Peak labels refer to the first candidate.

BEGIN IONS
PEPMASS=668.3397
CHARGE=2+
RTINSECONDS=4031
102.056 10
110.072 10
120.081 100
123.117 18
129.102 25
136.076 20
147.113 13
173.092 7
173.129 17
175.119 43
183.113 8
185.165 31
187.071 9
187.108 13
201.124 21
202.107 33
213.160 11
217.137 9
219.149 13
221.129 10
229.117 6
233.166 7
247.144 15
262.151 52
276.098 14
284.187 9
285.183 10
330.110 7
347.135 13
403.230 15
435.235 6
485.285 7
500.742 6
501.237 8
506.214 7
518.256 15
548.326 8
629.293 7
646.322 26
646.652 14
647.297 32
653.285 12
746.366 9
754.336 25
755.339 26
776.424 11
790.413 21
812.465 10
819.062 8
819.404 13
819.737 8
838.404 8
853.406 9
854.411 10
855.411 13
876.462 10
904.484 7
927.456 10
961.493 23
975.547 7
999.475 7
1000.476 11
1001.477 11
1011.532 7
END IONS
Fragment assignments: y1 = 175.119; b2 = 276.098; b3 = 347.135; y3 = 435.235; y4 = 548.326; y7-CH4SO = 812.465; y7 = 876.462
Best hit: W(+31.99)GALNDVILM(+15.99)R
Estimated confidence: low, 40%

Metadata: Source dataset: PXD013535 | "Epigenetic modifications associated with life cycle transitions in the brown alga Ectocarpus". Sample origin: Ectocarpus siliculosus. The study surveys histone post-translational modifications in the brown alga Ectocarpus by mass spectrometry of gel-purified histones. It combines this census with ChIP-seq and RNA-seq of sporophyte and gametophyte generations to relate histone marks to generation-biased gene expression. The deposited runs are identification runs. Sample conditions: strain: Ec32; material: histones from isolated nuclei; extract: acid-extracted histones, SDS-PAGE gel band, protease digest. The peptides result from digestion with trypsin. For these measurements the instrument was Q Exactive HF-X and fragmentation was done by HCD.